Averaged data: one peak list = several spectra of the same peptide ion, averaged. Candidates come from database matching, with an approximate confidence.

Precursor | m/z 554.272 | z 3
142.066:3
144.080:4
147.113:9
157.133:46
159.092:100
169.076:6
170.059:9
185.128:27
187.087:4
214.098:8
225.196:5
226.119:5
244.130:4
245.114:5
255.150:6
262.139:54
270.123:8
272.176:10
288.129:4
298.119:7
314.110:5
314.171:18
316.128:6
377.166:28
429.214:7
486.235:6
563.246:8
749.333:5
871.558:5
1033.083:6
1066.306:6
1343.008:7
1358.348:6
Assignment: ALEWLADIWWDDK
Conf.: 99%
Modifications: none
Calculated monoisotopic mass: 1659.7933 Da
Assignments:
142.066:3 unassigned
144.080:4 unassigned
147.113:9 y1
157.133:46 a2
159.092:100 W immonium
169.076:6 unassigned
170.059:9 unassigned
185.128:27 b2
187.087:4 unassigned
214.098:8 unassigned
225.196:5 unassigned
226.119:5 unassigned
244.130:4 y2-H2O
245.114:5 y2-NH3
255.150:6 unassigned
262.139:54 y2
270.123:8 unassigned
272.176:10 unassigned
288.129:4 unassigned
298.119:7 int EW-H2O
314.110:5 unassigned
314.171:18 b3
316.128:6 int EW
377.166:28 y3
429.214:7 int LEW
486.235:6 int WLAD
563.246:8 y4
749.333:5 y5
871.558:5 unassigned
1033.083:6 unassigned
1066.306:6 unassigned
1343.008:7 unassigned
1358.348:6 unassigned

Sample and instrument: Spectra were acquired by HCD fragmentation.